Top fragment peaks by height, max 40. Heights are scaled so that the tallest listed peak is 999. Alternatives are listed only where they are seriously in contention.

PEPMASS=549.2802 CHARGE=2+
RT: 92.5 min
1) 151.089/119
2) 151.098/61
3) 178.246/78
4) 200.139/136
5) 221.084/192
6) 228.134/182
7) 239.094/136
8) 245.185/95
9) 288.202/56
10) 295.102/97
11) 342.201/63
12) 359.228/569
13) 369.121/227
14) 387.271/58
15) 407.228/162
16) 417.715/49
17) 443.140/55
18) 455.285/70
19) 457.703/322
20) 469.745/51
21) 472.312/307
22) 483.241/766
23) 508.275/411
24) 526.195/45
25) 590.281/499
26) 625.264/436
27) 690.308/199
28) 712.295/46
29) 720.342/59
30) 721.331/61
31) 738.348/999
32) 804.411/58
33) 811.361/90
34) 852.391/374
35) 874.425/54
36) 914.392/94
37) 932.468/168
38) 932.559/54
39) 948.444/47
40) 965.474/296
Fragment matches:
  590.281 b5
  508.275 y4
  932.468 b8
  407.228 y3
  804.411 b7
Peptide call: LEFAETLQF
Reliability: 0.99
Not ruled out: n/a
PTMs: none
Chemical formula: C52H76N10O16
Explained intensity: 17%
Bonds covered: 4 of 8
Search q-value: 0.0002
Species: Homo sapiens
Measured neutral mass: 1096.546 Da
Probably co-isolated: TYNM(+15.99)VLNLL, 2+, precursor 548.79. Ions: y2 245.185, y3 359.228, y4 472.312, b4 526.195, b5 625.264, b6 738.348, b7 852.391, b8 965.474

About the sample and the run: Biological source: Homo sapiens. Sample conditions: material: CD34-enriched hematopoietic progenitor cells from mobilized blood; clinical group: benign (no hematological malignancy); extract: HLA class I peptides (W6/32 immunoaffinity); method: nano-LC-MS/MS, Orbitrap Fusion Lumos, CID, positive. Digestion: none; peptides measured without protease treatment. Fragmentation | CID.